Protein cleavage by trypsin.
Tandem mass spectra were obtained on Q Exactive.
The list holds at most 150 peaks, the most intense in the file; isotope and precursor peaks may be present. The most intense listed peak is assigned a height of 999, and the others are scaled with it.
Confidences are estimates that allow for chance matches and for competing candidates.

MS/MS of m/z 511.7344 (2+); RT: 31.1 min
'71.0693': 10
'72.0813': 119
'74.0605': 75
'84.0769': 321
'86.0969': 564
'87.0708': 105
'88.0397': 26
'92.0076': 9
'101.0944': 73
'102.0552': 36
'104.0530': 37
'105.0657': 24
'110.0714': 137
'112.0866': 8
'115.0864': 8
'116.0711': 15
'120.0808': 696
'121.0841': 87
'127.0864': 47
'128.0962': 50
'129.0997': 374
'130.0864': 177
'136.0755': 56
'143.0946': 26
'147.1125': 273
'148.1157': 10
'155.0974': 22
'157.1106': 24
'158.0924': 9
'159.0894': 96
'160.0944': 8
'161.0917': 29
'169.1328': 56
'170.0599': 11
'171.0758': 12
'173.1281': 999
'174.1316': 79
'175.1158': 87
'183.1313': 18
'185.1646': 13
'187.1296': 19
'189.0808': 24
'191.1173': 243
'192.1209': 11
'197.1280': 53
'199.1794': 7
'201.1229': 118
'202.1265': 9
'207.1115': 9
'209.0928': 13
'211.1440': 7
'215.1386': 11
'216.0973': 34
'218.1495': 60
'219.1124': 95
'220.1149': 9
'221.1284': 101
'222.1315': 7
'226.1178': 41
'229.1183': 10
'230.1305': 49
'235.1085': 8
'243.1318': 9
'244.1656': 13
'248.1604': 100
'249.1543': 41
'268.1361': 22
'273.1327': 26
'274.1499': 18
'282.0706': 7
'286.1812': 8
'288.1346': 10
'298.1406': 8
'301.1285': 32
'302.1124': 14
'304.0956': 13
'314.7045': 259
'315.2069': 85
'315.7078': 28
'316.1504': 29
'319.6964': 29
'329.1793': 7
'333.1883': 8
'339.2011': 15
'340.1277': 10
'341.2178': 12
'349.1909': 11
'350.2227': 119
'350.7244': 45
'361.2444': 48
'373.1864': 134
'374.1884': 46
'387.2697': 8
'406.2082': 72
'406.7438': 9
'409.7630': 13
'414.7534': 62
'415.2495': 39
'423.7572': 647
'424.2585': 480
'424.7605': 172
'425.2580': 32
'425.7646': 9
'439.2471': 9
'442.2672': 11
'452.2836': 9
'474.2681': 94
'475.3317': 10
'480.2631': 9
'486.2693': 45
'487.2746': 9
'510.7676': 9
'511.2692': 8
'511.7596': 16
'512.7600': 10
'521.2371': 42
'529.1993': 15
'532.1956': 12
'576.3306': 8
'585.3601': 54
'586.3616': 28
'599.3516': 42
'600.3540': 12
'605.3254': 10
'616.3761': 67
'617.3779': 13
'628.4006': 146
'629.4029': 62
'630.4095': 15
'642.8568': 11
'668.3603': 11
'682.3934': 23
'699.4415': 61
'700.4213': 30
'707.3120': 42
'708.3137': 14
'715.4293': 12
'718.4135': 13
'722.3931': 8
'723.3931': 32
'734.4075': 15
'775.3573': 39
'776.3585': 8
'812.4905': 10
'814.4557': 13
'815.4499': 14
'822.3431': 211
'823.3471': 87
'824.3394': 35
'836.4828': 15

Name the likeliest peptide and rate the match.
1. SIDWDGMAK - 0.99

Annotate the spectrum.
y1 +K (147.11); y2 +A (218.15); y3 +M (349.19); y4 +G (406.21); y5 +D (521.24); y6 +W (707.31); y7 +D (822.34); b2 +SI (201.12); b3 +D (316.15); y1-NH3 (130.09); b3-H2O (298.14); a2 (173.13); internal DGM (304.10); Imm-L/I (86.10); Imm-D (88.04); Imm-M (104.05); Imm-W (159.09); y1 iso1 (148.12); Imm-W iso1 (160.09); a2 iso1 (174.13); b2 iso1 (202.13); y6 iso1 (708.31); y7 iso1 (823.35)

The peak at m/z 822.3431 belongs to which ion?
The annotation at m/z 822.3431 is y7, which stands for the last 7 residues (DWDGMAK), charge 1+.

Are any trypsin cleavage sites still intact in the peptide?
Zero.

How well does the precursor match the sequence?
The theoretical value, m/z 511.7342, yields a relative error of +0.4 ppm.

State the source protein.
ATP synthase subunit d, mitochondrial (GSMUA_45230.1, A0A804JU08, Musa acuminata), residues 19 to 27; it is shared, with other genes numbering 2.